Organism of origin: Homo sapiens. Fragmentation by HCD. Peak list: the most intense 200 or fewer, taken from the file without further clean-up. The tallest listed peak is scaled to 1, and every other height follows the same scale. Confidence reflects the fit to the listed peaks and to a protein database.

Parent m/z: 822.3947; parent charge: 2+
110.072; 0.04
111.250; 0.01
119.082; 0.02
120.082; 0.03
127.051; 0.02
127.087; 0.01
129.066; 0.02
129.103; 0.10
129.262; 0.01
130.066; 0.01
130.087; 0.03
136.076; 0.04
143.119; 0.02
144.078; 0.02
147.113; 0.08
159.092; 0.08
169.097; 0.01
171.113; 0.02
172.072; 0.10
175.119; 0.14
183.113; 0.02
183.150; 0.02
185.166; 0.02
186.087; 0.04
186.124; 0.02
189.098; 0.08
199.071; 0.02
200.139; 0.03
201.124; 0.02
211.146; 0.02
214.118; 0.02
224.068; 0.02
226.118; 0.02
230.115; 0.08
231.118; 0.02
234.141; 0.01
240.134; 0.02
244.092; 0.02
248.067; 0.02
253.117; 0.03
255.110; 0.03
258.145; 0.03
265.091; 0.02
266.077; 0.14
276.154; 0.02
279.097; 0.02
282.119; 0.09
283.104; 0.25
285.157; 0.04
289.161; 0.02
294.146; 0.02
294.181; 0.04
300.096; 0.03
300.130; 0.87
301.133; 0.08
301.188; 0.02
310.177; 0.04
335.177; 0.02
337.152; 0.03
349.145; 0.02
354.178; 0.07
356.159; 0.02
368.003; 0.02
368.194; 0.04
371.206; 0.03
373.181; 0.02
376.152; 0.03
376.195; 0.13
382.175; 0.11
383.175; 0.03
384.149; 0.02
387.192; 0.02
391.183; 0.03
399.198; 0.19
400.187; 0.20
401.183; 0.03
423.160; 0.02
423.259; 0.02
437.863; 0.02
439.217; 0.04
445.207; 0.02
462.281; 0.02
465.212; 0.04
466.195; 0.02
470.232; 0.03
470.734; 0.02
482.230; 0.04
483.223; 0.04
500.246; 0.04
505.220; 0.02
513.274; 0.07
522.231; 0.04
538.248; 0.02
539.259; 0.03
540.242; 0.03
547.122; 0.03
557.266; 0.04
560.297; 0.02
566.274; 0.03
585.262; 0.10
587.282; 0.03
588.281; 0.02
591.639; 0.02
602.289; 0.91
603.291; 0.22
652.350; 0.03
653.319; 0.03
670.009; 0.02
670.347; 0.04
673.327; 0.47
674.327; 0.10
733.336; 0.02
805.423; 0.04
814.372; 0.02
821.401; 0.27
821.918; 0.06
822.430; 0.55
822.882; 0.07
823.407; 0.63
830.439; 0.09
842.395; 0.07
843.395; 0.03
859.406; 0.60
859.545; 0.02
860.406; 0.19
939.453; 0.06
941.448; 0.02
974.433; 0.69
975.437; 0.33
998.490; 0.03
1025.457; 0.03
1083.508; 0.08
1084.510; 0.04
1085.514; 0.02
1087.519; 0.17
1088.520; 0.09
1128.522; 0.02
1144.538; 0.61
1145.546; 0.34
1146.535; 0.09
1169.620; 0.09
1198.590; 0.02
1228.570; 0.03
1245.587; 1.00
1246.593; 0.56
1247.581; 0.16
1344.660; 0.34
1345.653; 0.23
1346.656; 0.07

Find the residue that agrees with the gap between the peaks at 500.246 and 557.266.
For a gap of 57.020, the match is glycine (G), with residue mass 57.021.

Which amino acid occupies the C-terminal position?
R = arginine.

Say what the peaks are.
y(11) = 1245.587; y(5) = 602.289; b(3) = 300.130; y(8) = 974.433; y(10) = 1144.538; y(7) = 859.406; y(11) isotope = 1246.593; y(6) = 673.327; y(12) = 1344.660; y(10) isotope = 1145.546; y(8) isotope = 975.437; b(3)-17 = 283.104; y(12) isotope = 1345.653; y(5) isotope = 603.291; y(7) isotope = 860.406; b(4) = 399.198; y(9) = 1087.519; y(1) = 175.119; y(3) = 376.195; b(4)-17 = 382.175; b(2) = 172.072; y(5)-17 = 585.262; y(6) isotope = 674.327; b(3)-18 = 282.119; y(9) isotope = 1088.520; b(3) isotope = 301.133; imm(W) = 159.092; y(12) 2nd isotope = 1346.656; int GQV = 285.157; int GQ = 186.087; b(5)-17 = 483.223; b(7) = 670.347; b(6) = 557.266; b(5) = 500.246; a(4) = 371.206; b(7)-17 = 653.319; b(6)-18 = 539.259; b(6)-17 = 540.242; int VTG = 258.145; y(11)-17 = 1228.570; b(4)-17 isotope = 383.175; int GI-28 = 143.119; int VT-18 = 183.113; int VTG-18 = 240.134; int VT = 201.124; y(2) = 289.161; int GI = 171.113; a(2) = 144.078; int AP = 169.097

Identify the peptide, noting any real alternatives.
NGQVTGIDWAPESNR
Estimated confidence: secure
Alternatives: n/a

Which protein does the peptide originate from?
Actin-related protein 2/3 complex subunit 1B (ARPC1B, O15143), residues 52 to 66.

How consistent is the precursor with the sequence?
We calculate m/z 822.3922, so the error is +3.0 ppm.

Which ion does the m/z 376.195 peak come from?
m/z 376.195, ion y(3), the last 3 residues (SNR), charge 1+.

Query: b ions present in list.
b2, b3, b4, b5, b6 and b7.